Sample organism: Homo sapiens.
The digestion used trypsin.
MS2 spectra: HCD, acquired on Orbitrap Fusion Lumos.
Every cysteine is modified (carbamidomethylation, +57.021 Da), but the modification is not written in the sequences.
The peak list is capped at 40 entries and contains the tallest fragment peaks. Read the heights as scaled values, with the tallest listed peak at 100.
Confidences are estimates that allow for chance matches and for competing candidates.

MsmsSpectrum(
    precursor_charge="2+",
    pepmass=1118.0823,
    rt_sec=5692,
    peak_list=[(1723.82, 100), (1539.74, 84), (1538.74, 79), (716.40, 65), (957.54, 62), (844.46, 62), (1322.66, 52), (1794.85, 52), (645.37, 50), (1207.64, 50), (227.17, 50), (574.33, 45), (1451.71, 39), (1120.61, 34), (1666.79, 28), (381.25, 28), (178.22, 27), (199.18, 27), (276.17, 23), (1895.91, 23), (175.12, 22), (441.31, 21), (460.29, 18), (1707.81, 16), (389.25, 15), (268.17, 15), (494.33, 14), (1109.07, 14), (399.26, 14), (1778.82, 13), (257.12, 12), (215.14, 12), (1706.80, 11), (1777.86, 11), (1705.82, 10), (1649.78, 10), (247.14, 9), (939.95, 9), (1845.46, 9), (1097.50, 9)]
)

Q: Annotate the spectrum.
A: 175.12 y1, 276.17 y2, 389.25 y3, 460.29 y4, 574.33 y5, 645.37 y6, 716.40 y7, 844.46 y8, 957.54 y9, 1120.61 y10, 1207.64 y11, 1322.66 y12, 1451.71 y13, 1538.74 y14, 1666.79 y15, 1723.82 y16, 1794.85 y17, 1895.91 y18, 227.17 b2, 441.31 b4, 1649.78 y15-NH3, 1705.82 y16-H2O, 1706.80 y16-NH3, 939.95 y18-NH3 2+, 494.33 b5-H2O, 199.18 a2, 1109.07 parent-H2O 2+, 215.14 int LT, 257.12 int AGQ, 399.26 int LLTA, 1539.74 y14 isotope, 1707.81 y16-NH3 isotope

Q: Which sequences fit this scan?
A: LLLTAGQSEDSYLQAANALTR
How sure: very high, 99%

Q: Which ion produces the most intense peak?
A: Ion y16 is the peak at m/z 1723.82: the last 16 residues (GQSEDSYLQAANALTR), charge 1+.